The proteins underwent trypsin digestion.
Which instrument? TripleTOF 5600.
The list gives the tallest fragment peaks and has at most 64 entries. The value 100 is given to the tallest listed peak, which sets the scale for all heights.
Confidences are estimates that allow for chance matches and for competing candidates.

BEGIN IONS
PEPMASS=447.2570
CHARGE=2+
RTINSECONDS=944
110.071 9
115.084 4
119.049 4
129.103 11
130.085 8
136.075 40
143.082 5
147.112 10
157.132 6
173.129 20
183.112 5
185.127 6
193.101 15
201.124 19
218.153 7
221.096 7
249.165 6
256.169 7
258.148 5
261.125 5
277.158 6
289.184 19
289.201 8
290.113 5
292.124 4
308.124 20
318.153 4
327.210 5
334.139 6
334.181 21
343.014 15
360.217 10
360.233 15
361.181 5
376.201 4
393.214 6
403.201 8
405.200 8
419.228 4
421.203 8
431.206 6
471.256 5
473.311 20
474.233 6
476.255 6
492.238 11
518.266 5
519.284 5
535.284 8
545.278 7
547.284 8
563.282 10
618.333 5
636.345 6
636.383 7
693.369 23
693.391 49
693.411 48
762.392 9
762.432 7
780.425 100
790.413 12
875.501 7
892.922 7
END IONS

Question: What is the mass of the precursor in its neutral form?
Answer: It comes to 892.499 Da, via (m/z − 1.00728) × 2.

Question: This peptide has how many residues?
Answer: The peptide has 9 residues.

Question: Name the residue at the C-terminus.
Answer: K (lysine).

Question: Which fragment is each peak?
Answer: y1 +K (147.11), y2 +A (218.15), y3 +A (289.18), y4 +A (360.22), y5 +L (473.31), y6 +Y (636.38), y7 +G (693.39), y8 +S (780.43), b2 +LS (201.12), b3 +G (258.15), b4 +Y (421.20), y1-H2O (129.10), y1-NH3 (130.09), b2-H2O (183.11), b4-H2O (403.20), a2 (173.13), a4 (393.21), int AA (143.08), int LA-CO (157.13), int LA (185.13), int SGY-H2O (290.11), int SGY (308.12), int YLAA (419.23), imm. Y (136.08)

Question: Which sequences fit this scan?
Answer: LSGYLAAAK (confidence 99%)

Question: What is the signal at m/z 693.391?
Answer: m/z 693.391 is assigned as y7, that is, the last 7 residues (GYLAAAK), charge 1+.